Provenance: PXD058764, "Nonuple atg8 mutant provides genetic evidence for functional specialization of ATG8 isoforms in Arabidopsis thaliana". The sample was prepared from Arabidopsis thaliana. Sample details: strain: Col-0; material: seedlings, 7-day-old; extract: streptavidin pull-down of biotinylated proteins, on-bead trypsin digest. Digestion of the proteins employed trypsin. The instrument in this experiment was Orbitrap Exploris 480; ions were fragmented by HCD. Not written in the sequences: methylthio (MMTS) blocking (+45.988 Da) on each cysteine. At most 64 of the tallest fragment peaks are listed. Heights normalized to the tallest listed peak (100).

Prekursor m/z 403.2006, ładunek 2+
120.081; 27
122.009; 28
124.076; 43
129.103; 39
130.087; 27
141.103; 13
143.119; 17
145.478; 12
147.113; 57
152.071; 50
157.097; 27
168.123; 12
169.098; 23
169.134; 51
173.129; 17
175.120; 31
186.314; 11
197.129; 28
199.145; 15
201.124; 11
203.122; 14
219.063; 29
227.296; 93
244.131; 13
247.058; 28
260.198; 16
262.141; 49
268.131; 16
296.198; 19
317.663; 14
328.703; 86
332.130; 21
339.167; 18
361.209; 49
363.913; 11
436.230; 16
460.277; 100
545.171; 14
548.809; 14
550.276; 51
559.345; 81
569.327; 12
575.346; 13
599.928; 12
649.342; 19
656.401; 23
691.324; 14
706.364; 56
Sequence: CPVVVDK
ID confidence: 0.99
Chemical formula: C34H60N8O10S2
Calculated monoisotopic mass: 804.3874 Da
Bonds covered: 6 of 6
Neutral mass: 804.387 Da
Annotation:
120.081; 27 [?]
122.009; 28 [a1]
124.076; 43 [?]
129.103; 39 [y1-H2O]
130.087; 27 [y1-NH3]
141.103; 13 [?]
143.119; 17 [?]
145.478; 12 [?]
147.113; 57 [y1]
152.071; 50 [?]
157.097; 27 [?]
168.123; 12 [?]
169.098; 23 [?]
169.134; 51 [?]
173.129; 17 [?]
175.120; 31 [?]
186.314; 11 [?]
197.129; 28 [?]
199.145; 15 [?]
201.124; 11 [?]
203.122; 14 [?]
219.063; 29 [a2]
227.296; 93 [?]
244.131; 13 [y2-H2O]
247.058; 28 [b2]
260.198; 16 [?]
262.141; 49 [y2]
268.131; 16 [?]
296.198; 19 [internal PVV]
317.663; 14 [?]
328.703; 86 [y6++]
332.130; 21 [?]
339.167; 18 [?]
361.209; 49 [y3]
363.913; 11 [?]
436.230; 16 [?]
460.277; 100 [y4]
545.171; 14 [?]
548.809; 14 [?]
550.276; 51 [?]
559.345; 81 [y5]
569.327; 12 [?]
575.346; 13 [?]
599.928; 12 [?]
649.342; 19 [?]
656.401; 23 [y6]
691.324; 14 [?]
706.364; 56 [?]